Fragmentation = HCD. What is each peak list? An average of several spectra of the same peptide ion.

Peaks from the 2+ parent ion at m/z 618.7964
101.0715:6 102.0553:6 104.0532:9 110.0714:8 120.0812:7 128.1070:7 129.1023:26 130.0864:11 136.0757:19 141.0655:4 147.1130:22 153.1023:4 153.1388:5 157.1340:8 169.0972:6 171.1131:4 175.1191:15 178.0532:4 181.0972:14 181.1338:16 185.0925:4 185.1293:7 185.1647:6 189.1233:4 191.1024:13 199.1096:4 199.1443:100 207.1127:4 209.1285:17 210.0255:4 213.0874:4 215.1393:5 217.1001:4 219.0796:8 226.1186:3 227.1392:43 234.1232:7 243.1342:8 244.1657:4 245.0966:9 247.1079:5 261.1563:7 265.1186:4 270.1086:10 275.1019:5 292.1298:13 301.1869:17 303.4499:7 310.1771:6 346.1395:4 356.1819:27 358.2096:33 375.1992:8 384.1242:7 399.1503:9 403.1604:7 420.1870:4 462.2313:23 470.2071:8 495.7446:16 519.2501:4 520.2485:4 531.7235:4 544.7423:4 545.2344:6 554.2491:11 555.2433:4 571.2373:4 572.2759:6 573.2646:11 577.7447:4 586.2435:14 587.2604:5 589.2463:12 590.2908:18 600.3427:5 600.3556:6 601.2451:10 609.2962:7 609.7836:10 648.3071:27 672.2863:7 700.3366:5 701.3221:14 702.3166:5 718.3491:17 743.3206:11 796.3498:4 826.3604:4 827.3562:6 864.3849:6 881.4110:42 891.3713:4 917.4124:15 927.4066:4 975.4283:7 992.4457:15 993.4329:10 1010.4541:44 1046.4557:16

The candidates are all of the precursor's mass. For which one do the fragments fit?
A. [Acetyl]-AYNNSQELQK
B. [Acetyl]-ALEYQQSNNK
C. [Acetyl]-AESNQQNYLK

B: [Acetyl]-ALEYQQSNNK.

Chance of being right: 99%
Labelled peaks:
- y1, 147.1130
- y2, 261.1563
- y3, 375.1992
- y4, 462.2313
- y5, 590.2908
- y6, 718.3491
- y7, 881.4110
- y8, 1010.4541
- b2, 227.1392
- b3, 356.1819
- b4, 519.2501
- y1-H2O, 129.1023
- y1-NH3, 130.0864
- y5-H2O, 572.2759
- y5-NH3, 573.2646
- y6-H2O, 700.3366
- y6-NH3, 701.3221
- y7-NH3, 864.3849
- y8-H2O, 992.4457
- y8-NH3, 993.4329
- b2-H2O, 209.1285
- a2, 199.1443
- internal LE-CO, 215.1393
- internal LE, 243.1342
- internal YQ, 292.1298
- internal YQQ, 420.1870
- immonium Q, 101.0715
- immonium E, 102.0553
- immonium Y, 136.0757
- y6-NH3 13C, 702.3166